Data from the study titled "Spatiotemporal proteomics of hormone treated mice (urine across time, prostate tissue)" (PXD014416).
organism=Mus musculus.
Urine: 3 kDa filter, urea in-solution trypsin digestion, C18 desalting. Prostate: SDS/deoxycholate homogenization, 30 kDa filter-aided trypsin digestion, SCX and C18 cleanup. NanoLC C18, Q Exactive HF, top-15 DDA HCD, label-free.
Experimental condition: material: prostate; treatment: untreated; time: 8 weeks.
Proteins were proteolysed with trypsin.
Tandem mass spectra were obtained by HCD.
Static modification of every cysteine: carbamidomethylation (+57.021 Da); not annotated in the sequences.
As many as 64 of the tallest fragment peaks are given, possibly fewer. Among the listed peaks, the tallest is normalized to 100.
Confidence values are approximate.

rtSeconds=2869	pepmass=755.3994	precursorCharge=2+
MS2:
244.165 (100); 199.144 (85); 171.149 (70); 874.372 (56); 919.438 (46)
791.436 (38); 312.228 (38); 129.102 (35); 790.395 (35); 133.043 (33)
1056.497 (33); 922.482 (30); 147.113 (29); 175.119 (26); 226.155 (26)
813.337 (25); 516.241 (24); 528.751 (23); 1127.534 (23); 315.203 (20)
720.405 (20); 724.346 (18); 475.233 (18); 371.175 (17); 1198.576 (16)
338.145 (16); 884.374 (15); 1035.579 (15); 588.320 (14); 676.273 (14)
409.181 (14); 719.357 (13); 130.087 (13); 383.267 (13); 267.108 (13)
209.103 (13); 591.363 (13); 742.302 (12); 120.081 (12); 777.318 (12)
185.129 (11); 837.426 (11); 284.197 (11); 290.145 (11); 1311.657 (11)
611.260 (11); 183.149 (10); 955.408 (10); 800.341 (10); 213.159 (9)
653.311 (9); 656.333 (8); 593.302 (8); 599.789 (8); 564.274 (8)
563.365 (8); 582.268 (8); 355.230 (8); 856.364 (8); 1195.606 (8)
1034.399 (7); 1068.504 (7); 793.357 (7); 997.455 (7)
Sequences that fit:
1. VVLAAHEAMLCAPK (99%)
Modifications: only the fixed ones; Chemical formula: C66H112N18O18S2; Monoisotopic mass: 1508.7843 Da; Explained intensity: 71%; Residues whose order the peaks leave open: none
Assignments:
129.102: y1-H2O+
130.087: y1-NH3+
133.043: imm C(cam)
147.113: y1+
171.149: a2+
185.129: LA internal
199.144: b2+
209.103: AH internal
213.159: VL internal
226.155: y2-H2O+
244.165: y2+
267.108: HE internal
284.197: VLA internal
312.228: b3+
315.203: y3+
338.145: AHE internal
383.267: b4+
409.181: AAHE internal
475.233: y4+
528.751: y9++
563.365: a6+
564.274: y10++
588.320: y5+
591.363: b6+
599.789: y11++
656.333: y12++
719.357: y6+
720.405: b7+
790.395: y7+
791.436: b8+
919.438: y8+
922.482: b9+
1056.497: y9+
1127.534: y10+
1195.606: b11+
1198.576: y11+
1311.657: y12+